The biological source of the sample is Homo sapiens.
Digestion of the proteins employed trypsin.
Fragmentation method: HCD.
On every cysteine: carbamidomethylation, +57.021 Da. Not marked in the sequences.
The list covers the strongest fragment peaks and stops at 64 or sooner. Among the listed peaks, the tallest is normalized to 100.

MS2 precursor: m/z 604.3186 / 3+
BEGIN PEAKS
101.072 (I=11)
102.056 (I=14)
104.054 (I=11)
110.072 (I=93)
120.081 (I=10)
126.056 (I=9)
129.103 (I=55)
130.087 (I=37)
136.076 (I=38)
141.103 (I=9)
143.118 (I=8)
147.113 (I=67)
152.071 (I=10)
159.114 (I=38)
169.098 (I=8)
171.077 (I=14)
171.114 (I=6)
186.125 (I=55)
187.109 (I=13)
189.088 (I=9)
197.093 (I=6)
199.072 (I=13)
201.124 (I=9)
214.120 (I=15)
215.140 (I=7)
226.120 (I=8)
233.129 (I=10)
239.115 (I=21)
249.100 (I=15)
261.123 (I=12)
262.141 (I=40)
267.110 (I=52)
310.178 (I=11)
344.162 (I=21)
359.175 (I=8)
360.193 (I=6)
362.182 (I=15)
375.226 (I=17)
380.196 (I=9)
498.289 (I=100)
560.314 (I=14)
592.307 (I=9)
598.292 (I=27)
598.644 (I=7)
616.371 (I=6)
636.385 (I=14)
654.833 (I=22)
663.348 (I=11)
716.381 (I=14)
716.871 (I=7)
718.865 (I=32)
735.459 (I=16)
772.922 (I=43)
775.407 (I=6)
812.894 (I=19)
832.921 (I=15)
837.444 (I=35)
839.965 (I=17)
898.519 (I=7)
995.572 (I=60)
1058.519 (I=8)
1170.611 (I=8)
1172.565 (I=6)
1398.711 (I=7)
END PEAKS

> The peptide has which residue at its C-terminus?
Lysine (K).

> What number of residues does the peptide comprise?
It contains 15 residues.

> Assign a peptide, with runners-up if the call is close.
#1 HELLNSTREDLQLDK (99%)

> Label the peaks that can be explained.
147.113,y1
262.141,y2
375.226,y3
616.371,y5
716.381,y12++
772.922,y13++
837.444,y14++
267.110,b2
380.196,b3
598.292,b10++
654.833,b11++
718.865,b12++
775.407,b13++
832.921,b14++
129.103,y1-H2O
130.087,y1-NH3
249.100,b2-H2O
362.182,b3-H2O
239.115,a2
598.644,precursor-NH3+++
171.077,int(ST-H2O)
189.088,int(ST)
101.072,imm Q
102.056,imm E
110.072,imm H
Probably co-isolated: NVPYVFVRSK, charge 2, m/z 604.85; its peaks: b2 214.120, y5 636.385, y6 735.459, y7 898.519, y8 995.572